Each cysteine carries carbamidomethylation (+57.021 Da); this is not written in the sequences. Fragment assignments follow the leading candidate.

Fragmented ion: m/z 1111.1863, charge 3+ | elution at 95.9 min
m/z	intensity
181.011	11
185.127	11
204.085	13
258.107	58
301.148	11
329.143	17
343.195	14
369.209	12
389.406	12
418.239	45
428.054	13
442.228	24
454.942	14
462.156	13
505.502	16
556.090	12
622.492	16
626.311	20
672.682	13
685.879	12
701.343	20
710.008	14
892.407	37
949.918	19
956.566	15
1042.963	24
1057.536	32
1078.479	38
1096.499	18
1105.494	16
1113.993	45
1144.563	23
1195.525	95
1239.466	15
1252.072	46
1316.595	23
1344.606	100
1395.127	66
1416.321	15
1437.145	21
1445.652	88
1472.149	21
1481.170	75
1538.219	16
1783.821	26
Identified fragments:
| m/z | ion |
|---|---|
| 1344.606 | y25++ |
| 1195.525 | y22++ |
| 1445.652 | y27++ |
| 1481.170 | y28++ |
| 1395.127 | y26++ |
| 258.107 | b3 |
| 1252.072 | y23++ |
| 1113.993 | y21++ |
| 418.239 | y4 |
| 1078.479 | y20++ |
| 892.407 | y17++ |
| 1057.536 | y10 |
| 1783.821 | y17 |
| 1042.963 | y19++ |
| 442.228 | b5 |
| 1144.563 | y11 |
| 1437.145 | y27-NH3++ |
| 1472.149 | y28-H2O++ |
| 701.343 | b8 |
| 626.311 | b7-H2O |
| 949.918 | y18++ |
| 1105.494 | p-NH3+++ |
| 185.127 | int(IA) |
Candidates:
* GAEIATTGQLYAAWDGGLDHCSPGWLADGSVR: 0.99
Formula: C145H215N41O48S; Mass error: +0.2 ppm; Share of listed intensity explained: 75%; Cleavages seen: 16 of 31; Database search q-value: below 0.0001; Taxon: Homo sapiens; Residues whose order the peaks leave open: G1-E3, G16-C21, P23-D28, G29-R32

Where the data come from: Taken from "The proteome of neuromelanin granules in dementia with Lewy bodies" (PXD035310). The sample originates from Homo sapiens. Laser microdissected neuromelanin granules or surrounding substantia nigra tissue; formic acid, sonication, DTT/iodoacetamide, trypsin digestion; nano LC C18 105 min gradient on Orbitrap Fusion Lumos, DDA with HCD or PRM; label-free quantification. The sample was digested using trypsin. Which instrument and fragmentation? Orbitrap Fusion Lumos and HCD.